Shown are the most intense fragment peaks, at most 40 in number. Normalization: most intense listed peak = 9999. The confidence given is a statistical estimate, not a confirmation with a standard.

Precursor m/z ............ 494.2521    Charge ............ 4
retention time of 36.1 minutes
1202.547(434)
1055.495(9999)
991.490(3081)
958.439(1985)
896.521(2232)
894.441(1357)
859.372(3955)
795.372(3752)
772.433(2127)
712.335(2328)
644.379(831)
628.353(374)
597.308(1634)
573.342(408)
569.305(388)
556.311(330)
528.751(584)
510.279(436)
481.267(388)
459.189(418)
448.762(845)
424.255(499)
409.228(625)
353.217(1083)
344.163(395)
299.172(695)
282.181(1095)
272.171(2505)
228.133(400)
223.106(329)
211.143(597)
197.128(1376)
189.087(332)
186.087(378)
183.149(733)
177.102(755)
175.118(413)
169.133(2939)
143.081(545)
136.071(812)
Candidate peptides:
  YKPLAAAGFPVM(ox)DSTHPR (99%)
Elemental formula: C89H136N24O25S; Protein: Uncharacterized protein (SMACR_07351, A0A8S8ZNR5); Neutral mass: 1972.979 Da; Order not shown by the fragments: Y1-A5, A7-G8
Assignments: y9 1055.495, y7 859.372, y7-CH4SO 795.372, y9-CH4SO 991.490, int. PV-CO 169.133, y2 272.171, y6 712.335, b8 772.433, y8 958.439, y5 597.308, int. PV 197.128, y8-CH4SO 894.441, int. PLA 282.181, int. PLAA 353.217, b6 644.379, int. PL-CO 183.149, y3 409.228, int. PL 211.143, int. AA 143.081, int. PLAAA 424.255, y4 510.279, y10 1202.547, int. PVM(ox)D 459.189, y1 175.118, b5 573.342, int. PVM(ox) 344.163, int. ST 189.087, b5-NH3 556.311

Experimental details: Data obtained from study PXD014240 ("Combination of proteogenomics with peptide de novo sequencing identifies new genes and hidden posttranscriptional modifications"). In terms of species, the sample is from Sordaria macrospora. Conditions of this sample: strain: R19027 (wild type); genotype: wild type; genome: PRJNA391581; material: mycelium; time: 7 days; medium: BMM liquid medium; method: trypsin digestion, pH 8. Proteins were subjected to digestion with trypsin.